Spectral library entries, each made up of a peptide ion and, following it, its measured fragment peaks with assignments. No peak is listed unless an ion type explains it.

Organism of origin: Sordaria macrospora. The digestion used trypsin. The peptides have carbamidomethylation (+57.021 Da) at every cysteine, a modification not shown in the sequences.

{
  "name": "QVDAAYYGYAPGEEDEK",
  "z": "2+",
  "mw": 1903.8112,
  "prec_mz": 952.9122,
  "mz_values": [136.073, 147.113, 187.071, 200.139, 210.123, 211.107, 228.134, 258.109, 258.144, 276.154, 284.124, 286.140, 292.128, 325.151, 326.134, 343.160, 384.156, 391.182, 396.187, 397.171, 413.166, 414.200, 421.172, 467.225, 468.208, 485.236, 502.213, 520.226, 528.192, 630.286, 631.268, 648.295, 657.236, 706.285, 785.328, 803.340, 850.366, 856.356, 874.378, 943.897, 1013.430, 1037.445, 1084.484, 1094.461, 1257.524, 1420.578, 1491.631, 1562.641, 1677.689],
  "intensity_values": [4.7, 2.0, 2.2, 16.8, 2.5, 4.1, 5.7, 6.1, 2.1, 3.6, 2.9, 2.3, 2.8, 6.7, 10.2, 6.1, 2.6, 5.0, 6.4, 21.7, 4.7, 5.5, 3.8, 6.7, 23.5, 5.6, 2.5, 7.3, 13.2, 3.6, 6.6, 3.7, 5.9, 5.6, 8.7, 100.0, 2.7, 3.5, 29.6, 2.2, 3.5, 9.8, 5.7, 42.3, 35.8, 24.5, 9.2, 3.8, 10.0],
  "ann": ["imm(Y)", "y1", "internal DA", "a2", "b2-H2O", "b2-NH3", "b2", "internal DAA", "y2-H2O", "y2", "internal PGE", "internal VDA", "internal GYA", "b3-H2O", "b3-NH3", "b3", "internal YYG", "y3", "b4-H2O", "b4-NH3", "internal PGEE", "b4", "internal DAAY", "b5-H2O", "b5-NH3", "b5", "y4-H2O", "y4", "internal PGEED", "b6-H2O", "b6-NH3", "b6", "internal PGEEDE", "y6", "y7-H2O", "y7", "b8-H2O", "y8-H2O", "y8", "prec-H2O++", "b9-H2O", "y9", "b10-H2O", "y10", "y11", "y12", "y13", "y14", "y15"]
}
Certainty: almost certain

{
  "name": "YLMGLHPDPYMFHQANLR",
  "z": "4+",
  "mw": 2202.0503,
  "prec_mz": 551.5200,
  "mz_values": [175.119, 185.092, 189.069, 213.086, 223.156, 233.127, 235.118, 249.159, 251.149, 261.124, 266.124, 277.154, 285.135, 302.153, 308.170, 350.145, 392.162, 402.244, 439.213, 473.203, 473.281, 584.317, 601.341, 604.246, 676.292, 738.400, 751.306, 885.467, 1016.509, 1024.485, 1276.624],
  "intensity_values": [10.9, 4.5, 3.5, 13.4, 5.0, 11.7, 2.5, 100.0, 4.9, 13.1, 2.2, 21.2, 2.5, 6.3, 11.4, 2.9, 6.2, 4.7, 27.7, 7.0, 34.7, 5.5, 68.5, 2.9, 2.3, 77.3, 4.6, 49.6, 35.8, 3.3, 96.9],
  "ann": ["y1", "internal PD-CO", "internal MG", "internal PD", "internal LH-CO", "internal PY-CO", "internal HP", "a2", "internal LH", "internal PY", "internal HQ", "b2", "internal FH", "internal LMG", "internal GLH", "internal HPD", "internal PYM", "y3", "internal MGLH", "internal PDPY", "y4", "y5-NH3", "y5", "internal PDPYM", "internal PYMFH", "y6", "internal PDPYMF", "y7", "y8", "b9", "y10"]
}
Certainty: almost certain

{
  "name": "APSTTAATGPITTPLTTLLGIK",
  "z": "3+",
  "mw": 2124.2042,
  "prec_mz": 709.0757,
  "mz_values": [147.112, 157.097, 169.097, 183.149, 185.092, 211.144, 256.130, 294.181, 312.192, 317.217, 413.239, 430.303, 440.215, 458.222, 511.251, 529.261, 543.383, 582.288, 600.298, 639.408, 644.438, 683.328, 701.344, 740.355, 745.483, 758.367, 855.421, 858.564, 937.608, 955.616, 968.498, 1051.536, 1056.664, 1069.552, 1152.587, 1157.715],
  "intensity_values": [2.7, 2.2, 4.2, 19.9, 10.6, 6.2, 2.7, 10.0, 4.7, 4.4, 1.3, 6.2, 3.2, 1.2, 3.0, 7.6, 4.8, 1.5, 6.1, 1.6, 7.4, 7.7, 4.4, 23.6, 27.4, 27.5, 4.6, 12.0, 6.3, 100.0, 6.3, 8.4, 15.4, 2.3, 4.9, 14.3],
  "ann": ["y1", "internal PS-CO", "b2", "internal PI-CO", "internal PS", "internal PI", "b3", "internal PIT-H2O", "internal PIT", "y3", "internal PITT", "y4", "b5-H2O", "b5", "b6-H2O", "b6", "y5", "b7-H2O", "b7", "internal PLTTLL", "y6", "b8-H2O", "b8", "b9-H2O", "y7", "b9", "b10", "y8", "y9-H2O", "y9", "b11", "b12-H2O", "y10", "b12", "b13-H2O", "y11"]
}
Certainty: almost certain

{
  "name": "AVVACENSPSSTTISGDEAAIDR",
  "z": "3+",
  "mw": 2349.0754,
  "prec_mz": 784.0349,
  "mz_values": [171.113, 175.119, 185.093, 201.123, 232.075, 245.077, 254.113, 270.181, 272.124, 290.081, 290.146, 331.142, 341.219, 403.229, 404.123, 457.238, 474.269, 491.155, 501.249, 545.305, 630.292, 674.346, 744.340, 789.374, 813.356, 831.366, 846.394, 915.412, 916.403, 933.428, 1046.511, 1084.465, 1102.485, 1147.565, 1286.571],
  "intensity_values": [15.4, 11.2, 2.3, 1.9, 1.9, 1.6, 3.4, 14.5, 1.4, 1.5, 5.4, 1.9, 5.4, 5.1, 2.1, 1.9, 6.6, 2.1, 2.6, 12.0, 3.1, 19.4, 2.9, 10.2, 1.4, 13.7, 49.4, 3.3, 2.6, 100.0, 25.9, 1.7, 1.8, 10.6, 6.6],
  "ann": ["b2", "y1", "internal SP", "internal IS", "internal AC", "internal DE", "internal SPS-H2O", "b3", "internal SPS", "internal CE", "y2", "internal VAC", "b4", "y3", "internal CEN", "y4-NH3", "y4", "internal CENS", "b5", "y5", "b6", "y6", "b7", "y7", "b8-H2O", "b8", "y8", "y9-H2O", "y9-NH3", "y9", "y10", "b11-H2O", "b11", "y11", "b13-H2O"]
}
Certainty: almost certain